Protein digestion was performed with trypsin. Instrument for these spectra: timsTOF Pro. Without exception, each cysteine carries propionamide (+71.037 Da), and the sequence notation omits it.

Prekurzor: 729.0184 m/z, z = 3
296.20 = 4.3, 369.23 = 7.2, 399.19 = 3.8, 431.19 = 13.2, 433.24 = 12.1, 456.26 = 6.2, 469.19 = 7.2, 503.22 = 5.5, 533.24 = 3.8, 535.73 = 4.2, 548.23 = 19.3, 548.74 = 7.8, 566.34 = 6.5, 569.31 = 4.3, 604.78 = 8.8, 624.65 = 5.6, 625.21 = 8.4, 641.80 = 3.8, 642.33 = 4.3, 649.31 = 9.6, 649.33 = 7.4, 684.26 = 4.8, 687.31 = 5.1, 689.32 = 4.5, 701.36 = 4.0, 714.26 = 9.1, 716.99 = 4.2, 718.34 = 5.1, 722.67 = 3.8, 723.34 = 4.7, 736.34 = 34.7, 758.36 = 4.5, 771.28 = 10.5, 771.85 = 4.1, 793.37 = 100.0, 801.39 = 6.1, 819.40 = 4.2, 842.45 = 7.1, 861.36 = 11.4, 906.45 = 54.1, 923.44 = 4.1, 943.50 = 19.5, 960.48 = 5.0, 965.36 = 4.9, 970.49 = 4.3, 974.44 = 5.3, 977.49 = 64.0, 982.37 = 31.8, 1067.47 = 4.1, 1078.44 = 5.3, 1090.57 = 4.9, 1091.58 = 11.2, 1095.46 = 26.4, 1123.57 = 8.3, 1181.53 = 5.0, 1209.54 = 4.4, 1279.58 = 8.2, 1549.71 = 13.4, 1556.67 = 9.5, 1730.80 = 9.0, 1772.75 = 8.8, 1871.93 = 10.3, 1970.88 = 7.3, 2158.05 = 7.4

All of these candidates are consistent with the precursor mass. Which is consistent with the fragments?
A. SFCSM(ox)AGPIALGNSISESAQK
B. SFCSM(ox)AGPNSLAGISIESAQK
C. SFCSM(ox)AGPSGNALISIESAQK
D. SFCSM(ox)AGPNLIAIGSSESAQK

Choose D, SFCSM(ox)AGPNLIAIGSSESAQK.

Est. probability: 0.99
Peaks accounted for: 433.24 = y4, 649.31 = y6, 736.34 = y7, 793.37 = y8, 906.45 = y9, 977.49 = y10, 1090.57 = y11, 714.26 = b6, 771.28 = b7, 982.37 = b9, 1095.46 = b10, 1279.58 = b12, 718.34 = y7-H2O, 625.21 = b5-H2O, 965.36 = b9-NH3, 1078.44 = b10-NH3, 1067.47 = a10, 723.34 = parent-NH3+++